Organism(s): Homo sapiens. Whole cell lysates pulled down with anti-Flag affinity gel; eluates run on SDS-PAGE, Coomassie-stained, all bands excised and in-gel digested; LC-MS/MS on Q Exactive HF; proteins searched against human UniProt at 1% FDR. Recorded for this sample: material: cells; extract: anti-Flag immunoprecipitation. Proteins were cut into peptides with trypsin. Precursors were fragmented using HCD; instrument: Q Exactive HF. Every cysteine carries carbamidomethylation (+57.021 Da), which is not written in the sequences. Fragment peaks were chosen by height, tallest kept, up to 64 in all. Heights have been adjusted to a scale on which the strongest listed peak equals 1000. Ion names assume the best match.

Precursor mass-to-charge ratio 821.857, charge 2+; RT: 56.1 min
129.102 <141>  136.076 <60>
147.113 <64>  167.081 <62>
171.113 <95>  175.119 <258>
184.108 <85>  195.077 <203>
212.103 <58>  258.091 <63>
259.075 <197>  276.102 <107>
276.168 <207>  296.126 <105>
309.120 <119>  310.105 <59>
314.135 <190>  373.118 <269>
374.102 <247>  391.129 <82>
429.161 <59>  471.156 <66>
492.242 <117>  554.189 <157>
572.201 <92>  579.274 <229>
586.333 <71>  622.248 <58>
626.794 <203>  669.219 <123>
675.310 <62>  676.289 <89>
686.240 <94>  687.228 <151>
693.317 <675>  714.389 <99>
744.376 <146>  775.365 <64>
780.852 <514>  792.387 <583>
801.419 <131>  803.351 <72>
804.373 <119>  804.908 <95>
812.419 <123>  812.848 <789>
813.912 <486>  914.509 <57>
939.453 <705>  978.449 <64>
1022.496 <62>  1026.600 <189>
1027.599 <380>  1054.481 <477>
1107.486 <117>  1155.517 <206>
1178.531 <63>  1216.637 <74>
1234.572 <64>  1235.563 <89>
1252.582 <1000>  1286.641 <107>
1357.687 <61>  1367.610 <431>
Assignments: 175.119 [y(1)] | 276.168 [y(2)] | 492.242 [y(4)] | 579.274 [y(5)] | 693.317 [y(6)] | 792.387 [y(7)] | 939.453 [y(8)] | 1054.481 [y(9)] | 1252.582 [y(11)] | 626.794 [y(11)++] | 1367.610 [y(12)] | 276.102 [b(2)] | 391.129 [b(3)] | 675.310 [y(6)-H2O] | 676.289 [y(6)-NH3] | 775.365 [y(7)-NH3] | 1234.572 [y(11)-H2O] | 1235.563 [y(11)-NH3] | 212.103 [b(2)-CH4SO] | 258.091 [b(2)-H2O] | 259.075 [b(2)-NH3] | 373.118 [b(3)-H2O] | 374.102 [b(3)-NH3] | 471.156 [b(4)-NH3] | 572.201 [b(5)-NH3] | 686.240 [b(6)-H2O] | 687.228 [b(6)-NH3] | 812.848 [prec-H2O++] | 296.126 [DPT-H2O internal] | 314.135 [DPT internal] | 429.161 [DPTD internal]
Top candidate: QM(ox)DPTDFVNSSETR
Est. probability: 99%
Not ruled out: nothing close
Modified residues: oxidation on M2
Monoisotopic mass: 1641.6941 Da
Cleavages seen: 10 of 13
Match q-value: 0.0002
Protein match: CLIP-associating protein 1 (CLASP1, Q7Z460)
Location: 1008-1021
Taxon: Homo sapiens
Precursor neutral mass: 1641.699 Da